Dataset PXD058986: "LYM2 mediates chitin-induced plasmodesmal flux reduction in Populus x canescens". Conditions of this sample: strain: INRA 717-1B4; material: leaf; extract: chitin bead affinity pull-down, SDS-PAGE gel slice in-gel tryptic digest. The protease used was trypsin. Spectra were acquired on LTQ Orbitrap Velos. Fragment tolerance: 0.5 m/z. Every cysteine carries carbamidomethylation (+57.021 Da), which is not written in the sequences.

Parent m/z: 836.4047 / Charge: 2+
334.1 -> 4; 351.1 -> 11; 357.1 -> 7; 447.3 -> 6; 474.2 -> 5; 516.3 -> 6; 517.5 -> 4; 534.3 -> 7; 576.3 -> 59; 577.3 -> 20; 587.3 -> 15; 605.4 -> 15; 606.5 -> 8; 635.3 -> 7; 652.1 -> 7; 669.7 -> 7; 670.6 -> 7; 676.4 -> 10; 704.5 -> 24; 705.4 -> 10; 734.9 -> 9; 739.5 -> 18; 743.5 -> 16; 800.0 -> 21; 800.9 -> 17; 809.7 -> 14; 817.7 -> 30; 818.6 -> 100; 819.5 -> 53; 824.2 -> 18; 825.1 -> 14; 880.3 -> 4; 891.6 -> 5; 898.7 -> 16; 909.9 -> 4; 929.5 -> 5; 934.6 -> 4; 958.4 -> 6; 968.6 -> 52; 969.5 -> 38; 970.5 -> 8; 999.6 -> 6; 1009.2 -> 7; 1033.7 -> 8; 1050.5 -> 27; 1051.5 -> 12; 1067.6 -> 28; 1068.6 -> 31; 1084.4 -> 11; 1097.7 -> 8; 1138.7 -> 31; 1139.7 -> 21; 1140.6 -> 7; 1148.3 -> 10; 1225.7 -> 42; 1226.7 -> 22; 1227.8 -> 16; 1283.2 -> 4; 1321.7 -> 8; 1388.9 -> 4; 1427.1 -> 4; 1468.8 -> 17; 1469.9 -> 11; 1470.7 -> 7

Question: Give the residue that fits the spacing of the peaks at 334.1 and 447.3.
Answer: Difference 113.2, in line with leucine or isoleucine (L/I) (residue mass 113.1).

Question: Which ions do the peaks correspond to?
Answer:
y5+ 576.3
y6+ +Y 739.5
y8+ +NS(fo) 968.6
y9+ +V 1067.6
y10+ +A 1138.7
y11+ +S 1225.7
y13++ +FL 743.5
b3+ +DAF 334.1
b4+ +L 447.3
b5+ +S 534.3
b6+ +A 605.4
b7+ +V 704.5
b8+ +N 818.6
b12+ 1321.7
y9-NH3+ 1050.5
b5-H2O+ 516.3
b6-H2O+ 587.3
a10+ 1068.6
b13+ or y13-NH3+ 1468.8
y5+ M+1 577.3
b6+ M+1 606.5
b7+ M+1 705.4
b8+ M+1 819.5
y8+ M+1 969.5
y9-NH3+ M+1 1051.5
y10+ M+1 1139.7
y11+ M+1 1226.7

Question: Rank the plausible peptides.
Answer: DAFLSAVNS(fo)YPQFGK
Probability: 90%
Other contenders: none close